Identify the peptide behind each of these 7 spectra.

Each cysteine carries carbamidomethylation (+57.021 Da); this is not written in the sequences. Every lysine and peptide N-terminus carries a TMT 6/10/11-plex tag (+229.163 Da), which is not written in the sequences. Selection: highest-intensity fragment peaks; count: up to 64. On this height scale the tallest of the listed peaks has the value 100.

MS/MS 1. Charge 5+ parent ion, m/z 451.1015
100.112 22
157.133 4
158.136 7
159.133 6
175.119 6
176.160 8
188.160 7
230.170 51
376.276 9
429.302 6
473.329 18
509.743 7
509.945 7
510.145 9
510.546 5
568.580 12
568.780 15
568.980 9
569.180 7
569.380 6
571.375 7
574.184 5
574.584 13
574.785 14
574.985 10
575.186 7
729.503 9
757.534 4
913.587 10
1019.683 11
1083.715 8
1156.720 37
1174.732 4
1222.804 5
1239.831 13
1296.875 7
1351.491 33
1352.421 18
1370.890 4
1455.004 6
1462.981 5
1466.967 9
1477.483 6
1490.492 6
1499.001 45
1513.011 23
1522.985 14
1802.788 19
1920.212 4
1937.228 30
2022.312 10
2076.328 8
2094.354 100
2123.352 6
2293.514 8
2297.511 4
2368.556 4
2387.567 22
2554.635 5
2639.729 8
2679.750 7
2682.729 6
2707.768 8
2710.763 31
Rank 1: AAKPSVPKVPKGR
Probability: 90%
Mods: only the fixed ones
Bonds covered: 5 of 12
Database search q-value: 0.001
Protein match: Histone H1.10 (H1-10, Q92522)
Measured neutral mass: 2250.471 Da
Order not shown by the fragments: A1-K3, P4-S5, P7-K8, V9-G12
Interpreted peaks: [(175.119, "y1 +R"), (1239.831, "y7"), (1522.985, "y10 +PSV"), (729.503, "b3 +AAK"), (913.587, "b5 +PS"), (1466.967, "b8 +VPK"), (1222.804, "y7-NH3"), (230.170, "whole tag")]

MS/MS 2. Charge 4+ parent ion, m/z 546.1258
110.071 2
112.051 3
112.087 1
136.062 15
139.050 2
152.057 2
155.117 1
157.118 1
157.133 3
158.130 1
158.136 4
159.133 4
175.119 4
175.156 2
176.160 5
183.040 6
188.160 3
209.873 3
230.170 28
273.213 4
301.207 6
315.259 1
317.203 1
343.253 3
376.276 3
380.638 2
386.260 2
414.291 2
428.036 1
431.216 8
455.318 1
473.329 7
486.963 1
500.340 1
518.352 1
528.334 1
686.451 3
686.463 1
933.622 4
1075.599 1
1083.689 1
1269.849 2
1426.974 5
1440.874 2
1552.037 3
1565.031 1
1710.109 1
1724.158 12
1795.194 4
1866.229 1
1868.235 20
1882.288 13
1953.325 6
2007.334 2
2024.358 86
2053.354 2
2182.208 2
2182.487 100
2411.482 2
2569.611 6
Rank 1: APKPKAAKPK
Probability: 90%
Mods: only the fixed ones
Bonds covered: 4 of 9
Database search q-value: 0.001
Protein match: Histone H1.3 (H1-3, P16402)
Measured neutral mass: 2180.474 Da
Order not shown by the fragments: P2-K3, P4-K8
Interpreted peaks: [(376.276, "y1 +K"), (473.329, "y2 +P"), (1426.974, "y7"), (301.207, "b1 +A"), (455.318, "y2-H2O"), (273.213, "a1"), (230.170, "whole tag")]

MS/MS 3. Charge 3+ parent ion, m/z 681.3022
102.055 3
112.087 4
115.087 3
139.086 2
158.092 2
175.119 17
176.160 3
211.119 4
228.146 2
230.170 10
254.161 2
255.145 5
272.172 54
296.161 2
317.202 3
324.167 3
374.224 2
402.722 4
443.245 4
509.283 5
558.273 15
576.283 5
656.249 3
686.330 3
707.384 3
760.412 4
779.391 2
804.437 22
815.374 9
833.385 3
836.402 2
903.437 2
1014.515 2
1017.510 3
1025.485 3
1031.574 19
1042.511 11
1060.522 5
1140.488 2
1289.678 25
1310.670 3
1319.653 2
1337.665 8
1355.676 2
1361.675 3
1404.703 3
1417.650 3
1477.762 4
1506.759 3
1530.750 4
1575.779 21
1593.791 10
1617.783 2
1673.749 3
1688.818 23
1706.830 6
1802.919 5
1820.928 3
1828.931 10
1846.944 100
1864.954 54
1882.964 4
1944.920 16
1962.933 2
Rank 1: SGS[Phospho]DAGEARPPTPAS[Phospho]PR
Probability: 95%
Competing matches: SGS[Phospho]DAGEARPPT[Phospho]PASPR - 5%
Mods: phosphorylation on S3 and phosphorylation on S15
Bonds covered: 6 of 16
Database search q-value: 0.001
Protein match: Signal-induced proliferation-associated protein 1 (SIPA1, Q96FS4)
Measured neutral mass: 2040.885 Da
Order not shown by the fragments: S3-D4, A5-R9, P10-S15
Interpreted peaks (first sequence): [(175.119, "y1 +R"), (272.172, "y2 +P"), (317.202, "b1 +S"), (374.224, "b2 +G"), (656.249, "b4 +S[Phospho]D"), (1140.488, "b9"), (158.092, "y1-NH3"), (254.161, "y2-H2O"), (255.145, "y2-NH3"), (509.283, "y5-H3PO4"), (707.384, "y7-H3PO4"), (804.437, "y8-H3PO4"), (402.722, "y8-H3PO4 2+"), (1031.574, "y10-H3PO4"), (443.245, "b3-H3PO4"), (558.273, "b4-H3PO4"), (686.330, "b6-H3PO4"), (815.374, "b7-H3PO4"), (1042.511, "b9-H3PO4"), (1337.665, "b12-H3PO4"), (296.161, "PPT internal"), (102.055, "immonium E"), (112.087, "immonium R-NH3"), (230.170, "whole tag")]

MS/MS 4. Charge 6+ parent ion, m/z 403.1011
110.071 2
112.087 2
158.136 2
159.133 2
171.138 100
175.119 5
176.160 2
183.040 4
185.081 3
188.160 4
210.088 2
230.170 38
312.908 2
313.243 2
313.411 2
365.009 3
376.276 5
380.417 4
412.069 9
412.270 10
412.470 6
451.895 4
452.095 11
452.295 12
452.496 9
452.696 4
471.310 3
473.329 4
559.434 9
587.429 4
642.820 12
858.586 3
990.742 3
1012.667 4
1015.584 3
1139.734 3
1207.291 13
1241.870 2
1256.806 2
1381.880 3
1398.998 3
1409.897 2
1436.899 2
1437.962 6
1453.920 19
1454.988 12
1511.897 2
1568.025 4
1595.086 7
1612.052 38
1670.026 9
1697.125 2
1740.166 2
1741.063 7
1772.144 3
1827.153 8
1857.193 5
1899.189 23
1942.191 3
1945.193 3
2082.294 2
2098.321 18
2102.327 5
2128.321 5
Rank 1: KPKKPNSANRK
Probability: 90%
Mods: only the fixed ones
Bonds covered: 4 of 10
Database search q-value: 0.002
Protein match: Small ribosomal subunit protein uS12m (MRPS12, O15235)
Measured neutral mass: 2412.563 Da
Order not shown by the fragments: P2-K4, P5-S7, A8-R10
Interpreted peaks: [(376.276, "y1 +K"), (1015.584, "y7"), (1827.153, "y10 +PKK"), (587.429, "b1 +K"), (1398.998, "b4 +PKK"), (1697.125, "b7 +PNS"), (559.434, "a1"), (1207.291, "prec 2+"), (112.087, "immonium R-NH3"), (230.170, "whole tag")]

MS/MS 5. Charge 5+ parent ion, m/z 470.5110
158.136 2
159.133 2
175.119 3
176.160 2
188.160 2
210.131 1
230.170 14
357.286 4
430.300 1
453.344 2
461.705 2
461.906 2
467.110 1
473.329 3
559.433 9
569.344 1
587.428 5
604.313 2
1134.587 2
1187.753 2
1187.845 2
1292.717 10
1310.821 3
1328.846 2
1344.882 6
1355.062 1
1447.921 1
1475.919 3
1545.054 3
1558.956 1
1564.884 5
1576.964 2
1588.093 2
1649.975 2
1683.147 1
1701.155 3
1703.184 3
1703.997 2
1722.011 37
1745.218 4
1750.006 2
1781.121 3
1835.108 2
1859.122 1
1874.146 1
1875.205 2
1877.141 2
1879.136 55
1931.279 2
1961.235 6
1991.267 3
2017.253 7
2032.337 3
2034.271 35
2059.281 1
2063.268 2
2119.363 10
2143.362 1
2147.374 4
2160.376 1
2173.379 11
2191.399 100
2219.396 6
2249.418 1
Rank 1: STGEVTKKKPK
Probability: 90%
Mods: only the fixed ones
Bonds covered: 5 of 10
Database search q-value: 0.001
Protein match: HBS1-like protein (HBS1L, Q9Y450)
Measured neutral mass: 2347.519 Da
Order not shown by the fragments: G3-E4, V5-K7, P10-K11
Interpreted peaks: [(473.329, "y2 +PK"), (1187.845, "y4 +KK"), (1745.218, "y7 +VTK"), (1931.279, "y9 +GE"), (2032.337, "y10 +T"), (604.313, "b4"), (467.110, "prec-NH3 5+"), (230.170, "whole tag")]

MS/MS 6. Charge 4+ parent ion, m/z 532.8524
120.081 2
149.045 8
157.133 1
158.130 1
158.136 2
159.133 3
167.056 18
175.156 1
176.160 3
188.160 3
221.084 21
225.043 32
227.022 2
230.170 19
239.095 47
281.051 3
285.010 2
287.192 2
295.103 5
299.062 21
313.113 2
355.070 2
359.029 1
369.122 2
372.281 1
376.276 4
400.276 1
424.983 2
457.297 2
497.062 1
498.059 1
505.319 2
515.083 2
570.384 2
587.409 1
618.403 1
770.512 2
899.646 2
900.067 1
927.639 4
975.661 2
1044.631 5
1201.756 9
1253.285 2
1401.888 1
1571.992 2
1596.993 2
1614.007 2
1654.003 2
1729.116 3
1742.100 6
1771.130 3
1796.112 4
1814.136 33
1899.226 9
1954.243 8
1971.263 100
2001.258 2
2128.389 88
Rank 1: GLGLKPEKLEK
Probability: 90%
Mods: only the fixed ones
Bonds covered: 9 of 10
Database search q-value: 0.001
Protein match: Lysophosphatidylcholine acyltransferase 1 (LPCAT1, Q8NF37)
Measured neutral mass: 2127.380 Da
Order not shown by the fragments: P6-E7
Interpreted peaks: [(376.276, "y1 +K"), (505.319, "y2 +E"), (618.403, "y3 +L"), (975.661, "y4 +K"), (1201.756, "y6 +PE"), (1729.116, "y9 +GLK"), (287.192, "b1 +G"), (400.276, "b2 +L"), (457.297, "b3 +G"), (570.384, "b4 +L"), (927.639, "b5 +K"), (372.281, "a2"), (899.646, "a5"), (2128.389, "prec"), (230.170, "whole tag")]

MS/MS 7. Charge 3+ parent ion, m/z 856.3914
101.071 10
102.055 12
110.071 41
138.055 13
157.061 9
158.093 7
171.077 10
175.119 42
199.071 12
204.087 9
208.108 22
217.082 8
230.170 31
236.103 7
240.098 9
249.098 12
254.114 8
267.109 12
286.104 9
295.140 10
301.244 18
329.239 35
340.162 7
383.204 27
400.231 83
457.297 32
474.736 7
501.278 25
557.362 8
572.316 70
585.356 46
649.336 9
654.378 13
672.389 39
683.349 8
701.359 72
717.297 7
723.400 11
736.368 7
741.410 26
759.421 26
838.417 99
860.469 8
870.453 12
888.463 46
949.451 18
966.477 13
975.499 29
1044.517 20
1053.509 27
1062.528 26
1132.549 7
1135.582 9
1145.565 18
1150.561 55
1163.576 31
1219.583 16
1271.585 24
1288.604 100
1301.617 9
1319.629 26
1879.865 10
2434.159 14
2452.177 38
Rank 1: VQQSSESSTSS[Phospho]PSQHEATPGAR
Probability: 98%
Mods: phosphorylation on S11
Bonds covered: 18 of 21
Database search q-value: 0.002
Measured neutral mass: 2566.152 Da
Order not shown by the fragments: S10-S11, P19-A21
Interpreted peaks: [(175.119, "y1 +R"), (400.231, "y4 +PGA"), (501.278, "y5 +T"), (572.316, "y6 +A"), (701.359, "y7 +E"), (838.417, "y8 +H"), (966.477, "y9 +Q"), (1053.509, "y10 +S"), (1150.561, "y11 +P"), (329.239, "b1 +V"), (457.297, "b2 +Q"), (585.356, "b3 +Q"), (672.389, "b4 +S"), (759.421, "b5 +S"), (888.463, "b6 +E"), (975.499, "b7 +S"), (1062.528, "b8 +S"), (1163.576, "b9 +T"), (158.093, "y1-NH3"), (383.204, "y4-NH3"), (683.349, "y7-H2O"), (949.451, "y9-NH3"), (474.736, "y9-H2O 2+"), (1132.549, "y11-H2O"), (1219.583, "y12-H3PO4"), (654.378, "b4-H2O"), (741.410, "b5-H2O"), (870.453, "b6-H2O"), (1044.517, "b8-H2O"), (1145.565, "b9-H2O"), (1319.629, "b11-H3PO4"), (301.244, "a1"), (557.362, "a3"), (860.469, "a6"), (1135.582, "a9"), (199.071, "SE-H2O internal"), (217.082, "SE internal"), (249.098, "HE-H2O internal"), (267.109, "HE internal"), (101.071, "immonium Q"), (102.055, "immonium E"), (110.071, "immonium H"), (230.170, "whole tag")]

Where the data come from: Derived from Homo sapiens. Digest: trypsin. Analysis was carried out on Q Exactive HF-X. These are deconvoluted peaks, so an ion of higher charge, the precursor included, can appear at its 1+ m/z.